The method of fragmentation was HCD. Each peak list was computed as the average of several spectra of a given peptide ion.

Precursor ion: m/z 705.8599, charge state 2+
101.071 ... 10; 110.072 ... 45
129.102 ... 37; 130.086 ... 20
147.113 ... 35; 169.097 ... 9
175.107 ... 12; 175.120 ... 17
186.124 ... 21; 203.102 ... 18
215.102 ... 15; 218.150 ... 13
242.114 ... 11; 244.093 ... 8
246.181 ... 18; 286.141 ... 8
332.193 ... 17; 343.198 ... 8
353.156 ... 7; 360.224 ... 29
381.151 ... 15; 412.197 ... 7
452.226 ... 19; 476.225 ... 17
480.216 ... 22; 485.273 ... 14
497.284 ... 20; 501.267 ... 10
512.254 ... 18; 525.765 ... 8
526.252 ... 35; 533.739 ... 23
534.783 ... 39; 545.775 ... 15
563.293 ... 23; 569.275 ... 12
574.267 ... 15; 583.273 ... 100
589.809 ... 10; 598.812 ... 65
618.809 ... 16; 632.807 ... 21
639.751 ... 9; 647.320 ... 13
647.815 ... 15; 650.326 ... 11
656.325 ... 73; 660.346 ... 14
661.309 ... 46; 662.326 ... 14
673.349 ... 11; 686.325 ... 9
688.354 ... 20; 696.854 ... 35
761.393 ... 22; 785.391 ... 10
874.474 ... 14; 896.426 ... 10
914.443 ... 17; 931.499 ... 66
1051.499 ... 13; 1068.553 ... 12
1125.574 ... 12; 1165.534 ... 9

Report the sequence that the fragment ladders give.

The precursor has m/z 705.8599 and charge 2+, which gives a neutral mass of 1409.705 Da.

y series read C-terminus first; origin at water plus a proton (19.018):
y1 147.113: +128.095 = K
y2 246.181: +99.068 = V
y3 360.224: +114.043 = N
y4 497.284: +137.060 = H
y5 660.346: +163.062 = Y
y6 761.393: +101.047 = T
y7 874.474: +113.081 = L/I
y8 931.499: +57.025 = G
y9 1068.553: +137.054 = H
y10 1125.574: +57.021 = G
MH+ exceeds the last y ion by 285.14, corresponding to a gap consistent with E + R, or V + W

The b-ion series, read from the N-terminus, with a start of 1.007 (one proton):
b2 215.102: +214.095 = a gap consistent with D + V
b3 286.141: +71.039 = A
b5 480.216: +194.075 = a gap consistent with G + H
b7 650.326: +170.110 = a gap consistent with A + V, or G + L/I
b9 914.443: +264.117 = a gap consistent with T + Y
b10 1051.499: +137.056 = H
b11 1165.534: +114.035 = N
MH+ less water exceeds the last b ion by 227.17, corresponding to a gap consistent with K + V

These steps get as far as <gap 214.095>AGHGLTYHNVK, leaving the gaps open. L = Leu or Ile.

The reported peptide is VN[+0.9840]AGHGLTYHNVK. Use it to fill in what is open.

214.095: VN[+0.9840], 214.095 by calculation
Whole peptide: calculated 1409.705 Da, measured 1409.705.

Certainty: confident, 99%
Ion assignments: {"110.072": "imm H", "129.102": "y1-H2O", "130.086": "y1-NH3", "147.113": "y1", "215.102": "b2", "244.093": "N[+0.9840]AG internal", "246.181": "y2", "286.141": "b3", "343.198": "y3-NH3", "360.224": "y3", "381.151": "N[+0.9840]AGH internal", "452.226": "a5", "480.216": "b5", "497.284": "y4", "526.252": "b10++", "534.783": "y9++", "563.293": "y10++", "574.267": "b11-H2O++", "583.273": "b11++", "589.809": "y11-H2O++", "598.812": "y11++", "632.807": "b12++", "647.320": "y12-H2O++", "647.815": "y12-NH3++", "650.326": "b7", "656.325": "y12++", "660.346": "y5", "696.854": "prec-H2O++", "761.393": "y6", "874.474": "y7", "896.426": "b9-H2O", "914.443": "b9", "931.499": "y8", "1051.499": "b10", "1068.553": "y9", "1125.574": "y10", "1165.534": "b11"}